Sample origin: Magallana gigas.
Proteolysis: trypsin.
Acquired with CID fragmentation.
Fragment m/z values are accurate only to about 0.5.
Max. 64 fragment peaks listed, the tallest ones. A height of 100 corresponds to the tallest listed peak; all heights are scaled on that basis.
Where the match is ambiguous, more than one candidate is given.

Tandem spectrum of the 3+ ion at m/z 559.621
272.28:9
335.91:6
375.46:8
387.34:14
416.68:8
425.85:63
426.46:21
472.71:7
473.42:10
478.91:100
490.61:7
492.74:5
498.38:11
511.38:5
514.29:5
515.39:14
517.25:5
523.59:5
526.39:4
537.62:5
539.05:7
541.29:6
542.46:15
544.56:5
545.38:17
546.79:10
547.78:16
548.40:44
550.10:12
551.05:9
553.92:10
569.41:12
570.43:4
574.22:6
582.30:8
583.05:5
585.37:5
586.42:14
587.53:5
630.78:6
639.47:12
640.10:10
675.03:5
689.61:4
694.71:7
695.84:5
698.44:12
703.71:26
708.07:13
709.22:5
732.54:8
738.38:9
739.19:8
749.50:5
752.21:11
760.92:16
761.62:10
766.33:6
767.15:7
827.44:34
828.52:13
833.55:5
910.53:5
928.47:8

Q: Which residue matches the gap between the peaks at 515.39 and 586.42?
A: That is a gap of 71.03, so it matches alanine (A) (residue mass 71.04).

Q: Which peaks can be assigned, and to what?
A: y2 +PR 272.28, y4 +SR 515.39, y5 +A 586.42, y6 +Y 749.50, y7^2 +T 425.85, y8^2 +E 490.61, y11^2 +NAL 639.47, y12^3 +R 478.91, b5 514.29, b6 +A 585.37, b7 +L 698.44, b8 +E 827.44, b9 +T 928.47, b13^2 703.71, b14^2 +P 752.21, y4-NH3 498.38, y5-NH3 569.41, b9-H2O 910.53, precursor-H2O^3 553.92, y5-NH3+i 570.43, y5+i 587.53, b8+i 828.52

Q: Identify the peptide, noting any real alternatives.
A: GADRNALETYASRPR
Match confidence: confident, 99%